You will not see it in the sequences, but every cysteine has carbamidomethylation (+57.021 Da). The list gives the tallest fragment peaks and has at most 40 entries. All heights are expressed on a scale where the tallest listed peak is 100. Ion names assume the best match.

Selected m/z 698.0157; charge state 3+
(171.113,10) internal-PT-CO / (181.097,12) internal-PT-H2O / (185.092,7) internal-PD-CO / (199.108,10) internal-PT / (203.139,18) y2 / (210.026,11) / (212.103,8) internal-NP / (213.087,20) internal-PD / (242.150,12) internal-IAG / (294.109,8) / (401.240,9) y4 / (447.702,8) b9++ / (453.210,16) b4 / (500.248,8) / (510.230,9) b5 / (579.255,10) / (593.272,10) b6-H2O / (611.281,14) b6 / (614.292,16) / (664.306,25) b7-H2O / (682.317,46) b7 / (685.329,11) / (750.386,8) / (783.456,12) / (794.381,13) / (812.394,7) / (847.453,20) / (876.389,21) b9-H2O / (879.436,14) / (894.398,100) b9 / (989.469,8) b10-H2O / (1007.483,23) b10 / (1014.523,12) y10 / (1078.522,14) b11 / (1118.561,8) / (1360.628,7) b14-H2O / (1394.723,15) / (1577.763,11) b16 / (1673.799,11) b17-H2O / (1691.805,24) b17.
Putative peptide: ESVHGTAPDIAGQDKANPTAL, probability 99%
Modifications: none
Precursor mass error: +1.0 ppm
Backbone bonds with an ion: 10 of 20
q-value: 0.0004

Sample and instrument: Species sampled: Caenorhabditis elegans. Sample details: strain: syp-4::ha(ie29); gfp::cosa-1(meIs8); genotype: HA-tagged SYP-4, GFP-tagged COSA-1; material: meiotic nuclei from germline; time: young adult (48 hours after L1); medium: peptone-enriched nematode growth medium with E. coli OP50; treatment: bait: anti-HA antibody (SYP-4::HA); extract: anti-HA immunoprecipitation, in-gel digestion. Proteins were digested with chymotrypsin.